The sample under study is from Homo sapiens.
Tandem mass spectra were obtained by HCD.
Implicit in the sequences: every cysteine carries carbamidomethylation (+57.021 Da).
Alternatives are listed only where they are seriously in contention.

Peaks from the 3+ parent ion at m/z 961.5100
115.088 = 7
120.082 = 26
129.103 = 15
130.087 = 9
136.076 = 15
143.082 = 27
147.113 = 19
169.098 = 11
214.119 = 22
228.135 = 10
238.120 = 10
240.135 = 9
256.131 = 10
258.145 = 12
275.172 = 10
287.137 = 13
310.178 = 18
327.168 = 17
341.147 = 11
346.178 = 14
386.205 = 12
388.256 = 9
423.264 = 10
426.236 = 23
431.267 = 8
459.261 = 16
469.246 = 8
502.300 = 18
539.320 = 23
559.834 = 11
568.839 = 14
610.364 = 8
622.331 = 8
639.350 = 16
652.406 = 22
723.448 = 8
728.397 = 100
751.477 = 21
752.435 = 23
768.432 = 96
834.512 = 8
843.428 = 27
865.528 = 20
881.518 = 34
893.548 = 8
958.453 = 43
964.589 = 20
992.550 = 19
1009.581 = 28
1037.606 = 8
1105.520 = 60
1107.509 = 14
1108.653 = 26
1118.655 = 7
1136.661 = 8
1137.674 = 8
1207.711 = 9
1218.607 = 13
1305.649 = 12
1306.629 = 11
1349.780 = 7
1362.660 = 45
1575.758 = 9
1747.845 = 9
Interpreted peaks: 147.113 is y1; 275.172 is y2; 388.256 is y3; 502.300 is y4; 728.397 is y6; 843.428 is y7; 958.453 is y8; 1105.520 is y9; 1218.607 is y10; 1305.649 is y11; 1362.660 is y12; 1575.758 is y14; 1747.845 is y16; 129.103 is y1-H2O; 130.087 is y1-NH3; 258.145 is y2-NH3; 622.331 is b7-H2O; 1118.655 is b12-NH3; 559.834 is b12-NH3(2+); 610.364 is b13-NH3(2+); 752.435 is b16-NH3(2+); 214.119 is int. AAA; 238.120 is int. PGT-H2O; 240.135 is int. AAP; 256.131 is int. PGT; 287.137 is int. TAN; 327.168 is int. APGT; 341.147 is int. PEN; 386.205 is int. VTAN; 426.236 is int. PGTAV; 539.320 is int. PGTAVL; 120.082 is imm(F)
Peptide: [+43.0058]-KAAAPGTAVLLVTANVGSLFDDPENLQK - very likely, 85%
Elemental formula: C127H208N34O42 | Theoretical neutral mass: 2881.5185 Da | Error: -3.6 ppm | Matched intensity: 54% | Bonds covered: 13 of 27 | Protein match: Inositol polyphosphate-5-phosphatase A (INPP5A, Q14642) | Species: Homo sapiens | Precursor neutral mass: 2881.508 Da | Order not shown by the fragments: K1-V12, T13-A14, N15-V16, P23-E24